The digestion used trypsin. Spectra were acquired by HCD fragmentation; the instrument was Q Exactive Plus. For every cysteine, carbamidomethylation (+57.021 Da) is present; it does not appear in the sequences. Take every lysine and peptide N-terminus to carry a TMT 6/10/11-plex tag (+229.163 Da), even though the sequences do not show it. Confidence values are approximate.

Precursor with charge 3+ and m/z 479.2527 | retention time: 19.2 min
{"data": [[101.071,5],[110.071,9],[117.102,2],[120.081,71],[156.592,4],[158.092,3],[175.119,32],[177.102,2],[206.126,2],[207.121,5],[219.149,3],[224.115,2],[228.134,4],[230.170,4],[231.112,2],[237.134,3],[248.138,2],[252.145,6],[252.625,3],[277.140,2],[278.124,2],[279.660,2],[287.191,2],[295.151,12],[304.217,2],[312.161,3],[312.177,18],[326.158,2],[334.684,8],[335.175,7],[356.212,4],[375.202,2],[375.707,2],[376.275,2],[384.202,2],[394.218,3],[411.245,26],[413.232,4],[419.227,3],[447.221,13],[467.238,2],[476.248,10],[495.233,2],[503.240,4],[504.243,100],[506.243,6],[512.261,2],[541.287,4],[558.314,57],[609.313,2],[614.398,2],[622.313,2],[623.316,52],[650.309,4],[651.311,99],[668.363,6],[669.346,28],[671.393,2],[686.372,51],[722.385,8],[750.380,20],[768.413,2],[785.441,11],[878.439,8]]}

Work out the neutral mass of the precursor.
First m/z − 1.00728, then × 3: 1434.736 Da.

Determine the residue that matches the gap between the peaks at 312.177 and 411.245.
The observed gap, 99.068, agrees with the residue mass of valine (V), 99.068.

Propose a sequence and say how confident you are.
* GCGFVQFVHR 0.99

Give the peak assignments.
101.071: Q immonium, 110.071: H immonium, 120.081: F immonium, 156.592: y2++, 158.092: y1-NH3+, 175.119: y1+, 206.126: y3++, 228.134: internal VQ, 230.170: tag ion, 237.134: internal VH, 279.660: y4++, 287.191: b1+, 295.151: y2-NH3+, 312.177: y2+, 335.175: y5-NH3++, 375.202: internal FVQ, 384.202: internal FVH, 394.218: y3-NH3+, 411.245: y3+, 419.227: a2+, 447.221: b2+, 476.248: a3+, 504.243: b3+, 512.261: internal QFVH, 541.287: y4-NH3+, 558.314: y4+, 622.313: b9-H2O++, 623.316: a4+, 651.311: b4+, 669.346: y5-NH3+, 686.372: y5+, 722.385: a5+, 750.380: b5+, 768.413: y6-NH3+, 785.441: y6+, 878.439: b6+

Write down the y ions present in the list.
y1, y2, y3, y4, y5 and y6.

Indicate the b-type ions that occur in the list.
b1, b2, b3, b4, b5 and b6.

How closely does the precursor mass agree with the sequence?
Against the calculated m/z of 479.2537, the error is -2.1 ppm.

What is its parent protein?
RRM domain-containing protein (CTHT_0055850, G0SC42, Chaetomium thermophilum), residues 305 to 314.